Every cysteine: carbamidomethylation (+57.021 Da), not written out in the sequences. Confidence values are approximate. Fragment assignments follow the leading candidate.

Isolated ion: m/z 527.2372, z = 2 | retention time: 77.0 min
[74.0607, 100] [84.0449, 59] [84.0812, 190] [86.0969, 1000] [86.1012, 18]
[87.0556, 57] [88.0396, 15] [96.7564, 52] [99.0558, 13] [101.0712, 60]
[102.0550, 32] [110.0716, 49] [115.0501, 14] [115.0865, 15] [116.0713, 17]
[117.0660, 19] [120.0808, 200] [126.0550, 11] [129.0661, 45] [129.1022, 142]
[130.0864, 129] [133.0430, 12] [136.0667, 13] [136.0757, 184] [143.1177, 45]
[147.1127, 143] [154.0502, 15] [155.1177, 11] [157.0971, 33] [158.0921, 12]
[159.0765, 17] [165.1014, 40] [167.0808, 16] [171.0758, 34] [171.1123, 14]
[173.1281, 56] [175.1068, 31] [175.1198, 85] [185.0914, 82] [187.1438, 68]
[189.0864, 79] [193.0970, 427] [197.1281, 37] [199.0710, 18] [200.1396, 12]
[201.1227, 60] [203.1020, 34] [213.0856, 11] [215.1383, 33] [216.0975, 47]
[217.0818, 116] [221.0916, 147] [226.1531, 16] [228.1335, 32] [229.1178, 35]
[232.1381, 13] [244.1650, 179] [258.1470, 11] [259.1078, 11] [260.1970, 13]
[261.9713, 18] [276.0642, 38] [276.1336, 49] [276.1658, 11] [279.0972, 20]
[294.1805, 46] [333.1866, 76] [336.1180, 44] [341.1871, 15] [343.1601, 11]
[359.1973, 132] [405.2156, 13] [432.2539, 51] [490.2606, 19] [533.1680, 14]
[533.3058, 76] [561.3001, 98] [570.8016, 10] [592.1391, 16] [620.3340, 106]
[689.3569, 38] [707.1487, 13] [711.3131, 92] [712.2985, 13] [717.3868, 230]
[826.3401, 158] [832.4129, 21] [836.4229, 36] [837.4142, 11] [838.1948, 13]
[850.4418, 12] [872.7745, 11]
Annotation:
147.1127 y1 +K
294.1805 y2 +F
711.3131 y5 +CEQ
826.3401 y6 +D
115.0501 b2 +GG
228.1335 b3 +I
343.1601 b4 +D
129.1022 y1-H2O
130.0864 y1-NH3
405.2156 y3-NH3
87.0556 a2
200.1396 a3
533.1680 int. DCEQ
84.0449 imm E-H2O
84.0812 imm K-NH3
86.0969 imm L/I
88.0396 imm D
101.0712 imm Q
102.0550 imm E
120.0808 imm F
133.0430 imm C(cam)
Best hit: GGIDCEQFK, probability 99%
Calculated mass: 1052.4597 Da; From protein: JmjC domain-containing protein (TRIADDRAFT_64017, B3RZL6); Location: 430-438
Another precursor seems to contribute: SEFQAEVSR (2+), giving y1 175.1198, b2 217.0818, y4 490.2606, y5 561.3001, y6 689.3569, y7 836.4229

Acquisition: Material from Trichoplax sp. H2 was analysed. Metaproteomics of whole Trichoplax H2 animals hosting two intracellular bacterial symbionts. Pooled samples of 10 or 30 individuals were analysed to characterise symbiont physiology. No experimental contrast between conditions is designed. Sample conditions: material: whole animals. Proteins were digested with trypsin. For these measurements the instrument was Q Exactive and fragmentation was done by HCD.